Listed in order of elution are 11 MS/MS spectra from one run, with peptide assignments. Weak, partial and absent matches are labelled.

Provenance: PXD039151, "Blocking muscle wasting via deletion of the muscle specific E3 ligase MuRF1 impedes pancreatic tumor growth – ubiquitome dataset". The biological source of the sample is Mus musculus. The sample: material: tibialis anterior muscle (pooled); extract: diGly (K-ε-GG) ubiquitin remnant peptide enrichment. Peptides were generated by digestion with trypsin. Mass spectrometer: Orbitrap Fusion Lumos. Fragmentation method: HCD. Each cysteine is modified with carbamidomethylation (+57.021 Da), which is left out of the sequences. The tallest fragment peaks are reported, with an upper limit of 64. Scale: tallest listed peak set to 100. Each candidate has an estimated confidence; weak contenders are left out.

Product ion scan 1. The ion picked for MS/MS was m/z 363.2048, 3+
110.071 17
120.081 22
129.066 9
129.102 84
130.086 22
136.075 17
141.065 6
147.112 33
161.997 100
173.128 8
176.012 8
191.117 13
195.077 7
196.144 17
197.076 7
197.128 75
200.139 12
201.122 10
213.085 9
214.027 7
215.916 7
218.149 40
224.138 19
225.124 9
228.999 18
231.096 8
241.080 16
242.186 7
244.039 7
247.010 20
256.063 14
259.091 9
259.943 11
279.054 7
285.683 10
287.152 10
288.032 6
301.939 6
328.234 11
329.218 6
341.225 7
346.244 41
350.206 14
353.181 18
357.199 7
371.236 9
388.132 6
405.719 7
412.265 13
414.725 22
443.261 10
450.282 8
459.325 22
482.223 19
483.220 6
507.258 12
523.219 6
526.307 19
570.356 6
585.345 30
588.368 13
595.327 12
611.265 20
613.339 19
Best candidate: unknown

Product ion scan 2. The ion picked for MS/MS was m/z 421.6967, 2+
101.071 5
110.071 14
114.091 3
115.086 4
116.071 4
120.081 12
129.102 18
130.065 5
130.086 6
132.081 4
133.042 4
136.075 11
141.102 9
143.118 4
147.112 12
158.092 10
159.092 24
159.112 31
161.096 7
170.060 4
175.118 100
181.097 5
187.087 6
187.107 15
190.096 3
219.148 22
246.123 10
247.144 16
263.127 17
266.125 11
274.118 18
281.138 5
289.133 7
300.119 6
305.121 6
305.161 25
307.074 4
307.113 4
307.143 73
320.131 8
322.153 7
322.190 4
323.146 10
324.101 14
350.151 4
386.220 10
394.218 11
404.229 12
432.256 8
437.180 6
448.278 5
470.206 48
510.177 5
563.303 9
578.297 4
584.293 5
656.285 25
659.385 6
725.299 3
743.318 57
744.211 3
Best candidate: not identified

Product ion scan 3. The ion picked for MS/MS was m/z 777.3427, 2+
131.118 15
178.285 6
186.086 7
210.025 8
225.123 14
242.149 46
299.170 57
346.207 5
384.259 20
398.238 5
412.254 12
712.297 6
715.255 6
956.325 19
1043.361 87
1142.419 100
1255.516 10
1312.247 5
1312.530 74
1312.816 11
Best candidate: QLETTCDDPEAFK, tentative
Peaks accounted for:
ion	m/z
y(11)	1312.530
b(2)	242.149
b(2)-NH3	225.123

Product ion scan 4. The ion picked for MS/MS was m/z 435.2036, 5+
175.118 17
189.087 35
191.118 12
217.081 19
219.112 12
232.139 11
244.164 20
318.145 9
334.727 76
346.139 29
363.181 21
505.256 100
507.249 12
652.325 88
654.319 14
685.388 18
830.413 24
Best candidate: unidentified

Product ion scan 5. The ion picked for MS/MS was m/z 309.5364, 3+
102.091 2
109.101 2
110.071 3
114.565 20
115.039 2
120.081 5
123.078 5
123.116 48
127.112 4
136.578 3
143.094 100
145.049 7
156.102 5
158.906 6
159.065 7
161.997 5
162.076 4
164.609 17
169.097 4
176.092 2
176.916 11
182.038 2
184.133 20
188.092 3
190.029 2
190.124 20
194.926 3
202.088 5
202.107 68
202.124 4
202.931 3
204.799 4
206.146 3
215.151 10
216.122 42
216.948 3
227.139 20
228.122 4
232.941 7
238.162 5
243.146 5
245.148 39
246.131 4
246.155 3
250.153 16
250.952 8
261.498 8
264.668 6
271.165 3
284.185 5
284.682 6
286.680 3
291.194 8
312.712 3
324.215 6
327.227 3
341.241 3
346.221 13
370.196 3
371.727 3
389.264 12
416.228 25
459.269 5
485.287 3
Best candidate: no peptide assigned

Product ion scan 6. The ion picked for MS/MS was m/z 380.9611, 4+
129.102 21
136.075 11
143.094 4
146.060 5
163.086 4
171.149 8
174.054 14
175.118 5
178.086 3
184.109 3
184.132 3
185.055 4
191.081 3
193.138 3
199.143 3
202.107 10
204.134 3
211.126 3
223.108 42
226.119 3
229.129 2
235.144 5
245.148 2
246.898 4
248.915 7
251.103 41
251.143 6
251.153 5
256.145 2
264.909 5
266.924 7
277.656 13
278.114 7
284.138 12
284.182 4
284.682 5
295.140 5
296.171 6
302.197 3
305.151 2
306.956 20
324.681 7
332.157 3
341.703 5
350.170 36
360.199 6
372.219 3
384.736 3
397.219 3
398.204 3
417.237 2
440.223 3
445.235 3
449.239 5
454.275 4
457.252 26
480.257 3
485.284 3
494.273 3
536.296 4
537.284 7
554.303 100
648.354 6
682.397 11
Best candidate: unassigned

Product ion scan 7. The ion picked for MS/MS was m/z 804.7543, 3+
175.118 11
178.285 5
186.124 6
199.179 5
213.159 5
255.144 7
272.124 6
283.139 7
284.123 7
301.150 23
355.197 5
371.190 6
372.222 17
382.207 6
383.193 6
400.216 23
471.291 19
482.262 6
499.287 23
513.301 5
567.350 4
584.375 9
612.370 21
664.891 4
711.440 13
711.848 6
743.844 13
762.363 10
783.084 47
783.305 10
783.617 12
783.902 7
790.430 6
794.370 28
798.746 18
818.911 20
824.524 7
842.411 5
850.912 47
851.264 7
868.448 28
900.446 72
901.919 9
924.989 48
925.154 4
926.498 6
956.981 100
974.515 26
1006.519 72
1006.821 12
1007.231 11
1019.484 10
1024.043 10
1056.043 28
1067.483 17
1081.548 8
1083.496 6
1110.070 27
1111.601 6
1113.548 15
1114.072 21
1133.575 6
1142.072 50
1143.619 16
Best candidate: no peptide assigned

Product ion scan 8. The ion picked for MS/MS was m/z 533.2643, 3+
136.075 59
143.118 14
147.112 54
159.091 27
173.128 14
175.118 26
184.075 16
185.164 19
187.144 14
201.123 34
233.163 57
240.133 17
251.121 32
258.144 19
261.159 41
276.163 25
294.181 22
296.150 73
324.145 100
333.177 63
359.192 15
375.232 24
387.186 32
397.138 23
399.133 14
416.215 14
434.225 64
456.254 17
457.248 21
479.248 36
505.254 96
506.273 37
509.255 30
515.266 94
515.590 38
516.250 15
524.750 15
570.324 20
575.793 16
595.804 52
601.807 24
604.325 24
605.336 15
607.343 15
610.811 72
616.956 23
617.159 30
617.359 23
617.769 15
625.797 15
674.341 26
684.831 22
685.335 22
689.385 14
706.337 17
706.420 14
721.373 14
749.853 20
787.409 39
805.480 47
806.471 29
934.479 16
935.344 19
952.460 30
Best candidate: unidentified

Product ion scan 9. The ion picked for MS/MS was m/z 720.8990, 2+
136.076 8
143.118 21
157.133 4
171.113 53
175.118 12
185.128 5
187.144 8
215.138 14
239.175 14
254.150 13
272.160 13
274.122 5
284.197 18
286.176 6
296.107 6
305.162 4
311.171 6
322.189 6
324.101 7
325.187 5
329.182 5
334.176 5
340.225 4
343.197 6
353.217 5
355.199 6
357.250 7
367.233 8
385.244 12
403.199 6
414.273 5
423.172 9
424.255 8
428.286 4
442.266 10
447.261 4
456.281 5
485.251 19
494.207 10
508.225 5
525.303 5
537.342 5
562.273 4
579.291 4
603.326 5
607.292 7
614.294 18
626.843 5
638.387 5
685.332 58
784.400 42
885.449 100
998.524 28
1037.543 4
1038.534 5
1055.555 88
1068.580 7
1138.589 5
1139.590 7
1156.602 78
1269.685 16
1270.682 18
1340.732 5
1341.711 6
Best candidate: no peptide assigned
Some peaks fit a peptide that may have been co-isolated: VALTGLTVAEYFR [z=2] - b(2) 171.113, y(1) 175.118, b(3) 284.197, y(2) 322.189, b(4) 385.244, b(5) 442.266, y(3) 485.251, y(4) 614.294, y(5) 685.332, y(6) 784.400, y(7) 885.449, y(8) 998.524, y(9) 1055.555, y(10) 1156.602, y(11) 1269.685

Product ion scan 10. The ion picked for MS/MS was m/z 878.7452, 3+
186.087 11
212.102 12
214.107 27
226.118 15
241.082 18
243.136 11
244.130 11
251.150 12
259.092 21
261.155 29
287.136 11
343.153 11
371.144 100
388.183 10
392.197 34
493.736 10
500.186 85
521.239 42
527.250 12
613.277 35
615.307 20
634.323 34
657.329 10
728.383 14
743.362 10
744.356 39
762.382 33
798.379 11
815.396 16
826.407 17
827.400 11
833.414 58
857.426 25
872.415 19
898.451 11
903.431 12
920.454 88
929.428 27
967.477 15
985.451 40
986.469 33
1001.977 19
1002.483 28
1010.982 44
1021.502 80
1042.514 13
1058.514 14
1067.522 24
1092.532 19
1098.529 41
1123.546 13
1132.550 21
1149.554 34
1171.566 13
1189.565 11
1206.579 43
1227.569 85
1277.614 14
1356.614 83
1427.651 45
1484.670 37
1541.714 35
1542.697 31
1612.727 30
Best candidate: unknown

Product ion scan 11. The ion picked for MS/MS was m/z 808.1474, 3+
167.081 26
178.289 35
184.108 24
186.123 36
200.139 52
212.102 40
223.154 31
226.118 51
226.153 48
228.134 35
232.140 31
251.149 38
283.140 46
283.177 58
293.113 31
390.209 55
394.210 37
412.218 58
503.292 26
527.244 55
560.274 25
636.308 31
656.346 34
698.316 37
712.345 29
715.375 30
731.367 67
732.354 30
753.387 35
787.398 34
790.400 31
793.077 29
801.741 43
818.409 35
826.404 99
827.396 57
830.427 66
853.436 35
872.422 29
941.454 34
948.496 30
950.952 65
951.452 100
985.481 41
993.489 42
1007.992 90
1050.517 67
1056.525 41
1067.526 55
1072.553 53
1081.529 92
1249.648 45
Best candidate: no confident match